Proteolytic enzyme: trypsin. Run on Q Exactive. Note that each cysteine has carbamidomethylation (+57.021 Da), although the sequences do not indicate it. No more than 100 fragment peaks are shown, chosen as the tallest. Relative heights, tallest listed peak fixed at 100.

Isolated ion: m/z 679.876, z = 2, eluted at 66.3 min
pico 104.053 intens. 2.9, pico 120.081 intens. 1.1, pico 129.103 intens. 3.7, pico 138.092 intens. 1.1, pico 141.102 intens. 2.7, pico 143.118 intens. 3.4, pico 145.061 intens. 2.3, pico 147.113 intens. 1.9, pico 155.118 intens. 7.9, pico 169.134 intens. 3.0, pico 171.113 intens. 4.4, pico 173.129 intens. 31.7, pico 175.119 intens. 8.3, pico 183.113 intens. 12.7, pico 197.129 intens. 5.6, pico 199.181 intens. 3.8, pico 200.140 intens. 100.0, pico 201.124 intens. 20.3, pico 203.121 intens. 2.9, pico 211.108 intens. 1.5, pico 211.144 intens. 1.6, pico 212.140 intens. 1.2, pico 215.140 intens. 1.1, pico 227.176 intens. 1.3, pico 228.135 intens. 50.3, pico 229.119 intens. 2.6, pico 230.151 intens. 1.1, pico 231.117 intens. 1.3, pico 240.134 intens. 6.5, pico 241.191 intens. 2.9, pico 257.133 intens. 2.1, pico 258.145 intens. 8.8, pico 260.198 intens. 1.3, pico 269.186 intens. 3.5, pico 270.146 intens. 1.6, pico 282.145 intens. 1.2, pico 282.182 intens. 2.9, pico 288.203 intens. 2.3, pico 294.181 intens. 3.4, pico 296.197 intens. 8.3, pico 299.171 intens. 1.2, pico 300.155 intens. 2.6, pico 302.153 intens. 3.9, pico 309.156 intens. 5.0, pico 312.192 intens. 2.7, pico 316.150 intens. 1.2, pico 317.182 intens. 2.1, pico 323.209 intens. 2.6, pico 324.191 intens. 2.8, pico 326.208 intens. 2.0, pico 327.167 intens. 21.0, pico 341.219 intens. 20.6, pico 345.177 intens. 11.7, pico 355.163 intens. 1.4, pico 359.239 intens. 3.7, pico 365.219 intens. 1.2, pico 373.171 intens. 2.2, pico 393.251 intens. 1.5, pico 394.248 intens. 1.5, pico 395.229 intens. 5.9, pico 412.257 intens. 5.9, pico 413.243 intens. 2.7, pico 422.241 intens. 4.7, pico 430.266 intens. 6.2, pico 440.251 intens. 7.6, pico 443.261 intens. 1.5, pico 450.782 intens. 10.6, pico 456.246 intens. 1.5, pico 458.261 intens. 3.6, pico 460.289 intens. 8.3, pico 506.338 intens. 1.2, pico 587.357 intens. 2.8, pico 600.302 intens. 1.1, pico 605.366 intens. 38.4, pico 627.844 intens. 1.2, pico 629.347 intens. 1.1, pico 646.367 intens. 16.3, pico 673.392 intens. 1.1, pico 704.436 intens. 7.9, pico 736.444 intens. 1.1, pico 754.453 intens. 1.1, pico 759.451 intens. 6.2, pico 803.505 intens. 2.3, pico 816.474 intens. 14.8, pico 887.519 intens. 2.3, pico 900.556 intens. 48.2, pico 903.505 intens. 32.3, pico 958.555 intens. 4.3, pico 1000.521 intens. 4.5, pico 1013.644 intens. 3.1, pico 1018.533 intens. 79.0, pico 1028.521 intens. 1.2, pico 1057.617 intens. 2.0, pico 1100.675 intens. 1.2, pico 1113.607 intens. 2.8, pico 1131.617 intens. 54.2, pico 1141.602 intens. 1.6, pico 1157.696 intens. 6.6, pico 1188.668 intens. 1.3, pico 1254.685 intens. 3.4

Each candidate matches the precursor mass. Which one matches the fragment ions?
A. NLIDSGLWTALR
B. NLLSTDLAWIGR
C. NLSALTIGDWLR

NLIDSGLWTALR, labeled A.

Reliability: secure
Explained peaks: a2 = 200.140 | y9 = 1018.533 | y10 = 1131.617 | b2 = 228.135 | y8 = 903.505 | b3 = 341.219 | y5 = 646.367 | y7 = 816.474 | y1 = 175.119 | y4 = 460.289 | y6 = 759.451 | int GL = 171.113 | int LI-CO = 199.181 | y3 = 359.239 | int GL-CO = 143.118 | b3-NH3 = 324.191 | y10-H2O = 1113.607 | b3-H2O = 323.209 | int ID = 229.119 | y2 = 288.203 | int SG = 145.061 | int IDSG = 373.171 | y4-NH3 = 443.261 | b4 = 456.246 | b2-NH3 = 211.108 | int LI = 227.176 | int IDS = 316.150 | b6 = 600.302 | y5-NH3 = 629.347
Further peaks fit a co-eluting peptide: SLGSLPVVPLTFK, 2+, precursor 679.41. Ions: y1 = 147.113 | b2 = 201.124 | b3 = 258.145 | y2 = 294.181 | b4 = 345.177 | y3 = 395.229 | b5 = 458.261 | y5 = 605.366 | y6 = 704.436 | y7 = 803.505 | y8 = 900.556 | y9 = 1013.644 | y10 = 1100.675 | y11 = 1157.696